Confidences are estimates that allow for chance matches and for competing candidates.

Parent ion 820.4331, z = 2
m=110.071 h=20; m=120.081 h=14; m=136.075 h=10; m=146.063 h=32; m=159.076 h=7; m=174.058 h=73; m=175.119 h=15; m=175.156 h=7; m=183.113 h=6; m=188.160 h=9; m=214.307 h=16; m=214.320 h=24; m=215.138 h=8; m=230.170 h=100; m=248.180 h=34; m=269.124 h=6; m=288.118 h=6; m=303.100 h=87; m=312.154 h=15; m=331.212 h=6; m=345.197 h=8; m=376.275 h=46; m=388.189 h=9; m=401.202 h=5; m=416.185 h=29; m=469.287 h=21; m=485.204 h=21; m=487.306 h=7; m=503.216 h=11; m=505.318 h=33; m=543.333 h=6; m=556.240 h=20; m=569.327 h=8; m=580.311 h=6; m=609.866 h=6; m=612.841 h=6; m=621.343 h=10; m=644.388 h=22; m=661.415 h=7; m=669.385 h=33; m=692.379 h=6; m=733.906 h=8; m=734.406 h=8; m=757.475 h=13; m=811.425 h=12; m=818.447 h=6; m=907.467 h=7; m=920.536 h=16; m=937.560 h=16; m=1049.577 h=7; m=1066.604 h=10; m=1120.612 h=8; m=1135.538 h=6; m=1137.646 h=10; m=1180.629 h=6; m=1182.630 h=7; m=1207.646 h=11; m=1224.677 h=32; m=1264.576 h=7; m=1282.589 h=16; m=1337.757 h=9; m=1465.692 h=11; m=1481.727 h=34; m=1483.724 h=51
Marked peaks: y1 +K(+229.16) = 376.275; y2 +E = 505.318; y3 +R = 661.415; y5 +YL = 937.560; y5++ = 469.287; y6 +E = 1066.604; y7 +A = 1137.646; y7++ = 569.327; y8 +S = 1224.677; y8++ = 612.841; y9 +L = 1337.757; y9++ = 669.385; y10++ +E = 733.906; b1 +(+42.01)-M = 174.058; b2 +E = 303.100; b3 +L = 416.185; b4 +S = 503.216; b9 = 1135.538; b10 +E = 1264.576; y2-H2O = 487.306; y3-NH3 = 644.388; y4-NH3 = 757.475; y5-NH3 = 920.536; y6-NH3 = 1049.577; y7-NH3 = 1120.612; y8-NH3 = 1207.646; b4-H2O = 485.204; b5-H2O = 556.240; a1 = 146.063; a3 = 388.189; parent-H2O++ = 811.425; internal SA = 159.076; internal SAE = 288.118; internal ELSA = 401.202; immonium Y = 136.075; cleaved tag = 230.170; y10++ isotope = 734.406
Peptide: (+42.01)-MELSAEYLREK(+229.16), very strong, 99%
PTMs: acetylation on the N-terminus and a TMT 6/10/11-plex tag on K11
Elemental formula: C69[13C]4H119N16[15N]O23S
Theoretical neutral mass: 1638.8490 Da
Precursor mass error: +1.6 ppm
Backbone bonds with an ion: 9 of 10
Measured neutral mass: 1638.852 Da
Order taken from the database: Y7-L8

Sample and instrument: Proteins were cut into peptides with trypsin.